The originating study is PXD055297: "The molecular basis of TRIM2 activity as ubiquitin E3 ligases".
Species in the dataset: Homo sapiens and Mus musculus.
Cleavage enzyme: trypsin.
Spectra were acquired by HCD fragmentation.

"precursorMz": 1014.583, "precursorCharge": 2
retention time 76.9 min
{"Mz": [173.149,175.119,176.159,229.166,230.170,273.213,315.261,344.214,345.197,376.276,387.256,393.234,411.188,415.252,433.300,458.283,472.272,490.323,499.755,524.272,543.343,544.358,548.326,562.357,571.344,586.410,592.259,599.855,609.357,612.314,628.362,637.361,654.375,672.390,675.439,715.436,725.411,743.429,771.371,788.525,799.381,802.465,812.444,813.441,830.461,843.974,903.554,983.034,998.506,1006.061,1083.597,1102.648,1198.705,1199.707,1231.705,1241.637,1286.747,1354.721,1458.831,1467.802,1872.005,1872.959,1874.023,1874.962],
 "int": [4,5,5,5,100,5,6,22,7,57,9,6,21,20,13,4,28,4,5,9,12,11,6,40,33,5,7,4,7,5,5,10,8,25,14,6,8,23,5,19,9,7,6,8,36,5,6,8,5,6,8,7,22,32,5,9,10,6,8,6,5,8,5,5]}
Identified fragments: 376.276 y1 +K[TMT6plex]; 562.357 y2 +W; 675.439 y3 +I; 788.525 y4 +L; 903.554 y5 +D; 1198.705 y8 +PPT; 599.855 y8++; 344.214 b1 +[TMT6plex]-N; 415.252 b2 +A; 472.272 b3 +G; 571.344 b4 +V; 672.390 b5 +T; 743.429 b6 +A; 830.461 b7 +S; 654.375 b5-H2O; 725.411 b6-H2O; 812.444 b7-H2O; 387.256 a2; 543.343 a4; 715.436 a6; 802.465 a7; 1006.061 parent-NH3++; 411.188 internal PPTD; 524.272 internal PPTDL; 637.361 internal PPTDLI; 230.170 intact tag; 1199.707 y8 isotope
Likeliest peptide: [TMT6plex]-NAGVTASPPTDLIWK[TMT6plex]
How sure: confident
PTMs: a TMT 6/10/11-plex tag on the N-terminus and a TMT 6/10/11-plex tag on K15; Molecular formula: C87[13C]8H152N20[15N]2O26; Monoisotopic mass: 2027.1457 Da; Matched intensity: 71%; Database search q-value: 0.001; Precursor neutral mass: 2027.151 Da; Order not fixed by the main ion series: P8-T10